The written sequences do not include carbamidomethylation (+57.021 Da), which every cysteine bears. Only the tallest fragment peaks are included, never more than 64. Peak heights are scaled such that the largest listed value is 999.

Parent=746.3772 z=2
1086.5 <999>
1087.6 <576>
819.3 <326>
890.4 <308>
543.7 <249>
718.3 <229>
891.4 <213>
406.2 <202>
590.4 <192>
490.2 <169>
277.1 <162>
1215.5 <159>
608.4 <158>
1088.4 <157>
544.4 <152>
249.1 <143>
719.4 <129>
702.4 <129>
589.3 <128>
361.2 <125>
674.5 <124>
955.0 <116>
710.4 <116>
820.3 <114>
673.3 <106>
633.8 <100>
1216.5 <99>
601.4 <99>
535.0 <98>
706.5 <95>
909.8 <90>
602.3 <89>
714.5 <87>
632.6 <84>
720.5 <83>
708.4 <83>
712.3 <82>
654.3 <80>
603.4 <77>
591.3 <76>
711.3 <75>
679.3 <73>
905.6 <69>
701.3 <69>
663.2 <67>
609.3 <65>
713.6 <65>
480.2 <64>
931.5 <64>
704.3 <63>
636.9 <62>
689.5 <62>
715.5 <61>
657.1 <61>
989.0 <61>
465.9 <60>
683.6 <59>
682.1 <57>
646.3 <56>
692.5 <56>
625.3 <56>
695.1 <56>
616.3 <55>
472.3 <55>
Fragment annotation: {"361.2": "y2 +WR", "490.2": "y3 +E", "589.3": "y4 +V", "718.3": "y5 +E", "819.3": "y6 +T", "890.4": "y7 +A", "1086.5": "y9 +PV", "543.7": "y9++", "1215.5": "y10 +E", "608.4": "y10++", "277.1": "b2 +LY", "406.2": "b3 +E", "673.3": "b6 +PVA", "472.3": "y3-H2O", "701.3": "y5-NH3", "249.1": "a2", "719.4": "y5 isotope", "820.3": "y6 isotope", "891.4": "y7 isotope", "1087.6": "y9 isotope", "1216.5": "y10 isotope"}
Peptide: LYEPVATEVEWR
ID confidence: 99%
Alternatives: none close
Mods: none | Formula: C69H102N16O21 | Error: -0.5 ppm | Explained intensity: 57% | Bonds covered: 8 of 11 | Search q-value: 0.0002

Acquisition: In terms of species, the sample is from Trypanosoma cruzi Dm28c. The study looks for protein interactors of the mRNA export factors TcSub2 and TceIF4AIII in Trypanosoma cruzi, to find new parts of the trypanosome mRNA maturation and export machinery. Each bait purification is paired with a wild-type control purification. Sample details: strain: Dm28c; genotype: wild type. enzyme=trypsin. Acquisition instrument: LTQ Orbitrap XL ETD. Fragment masses are of low resolution, good to about 0.5 m/z.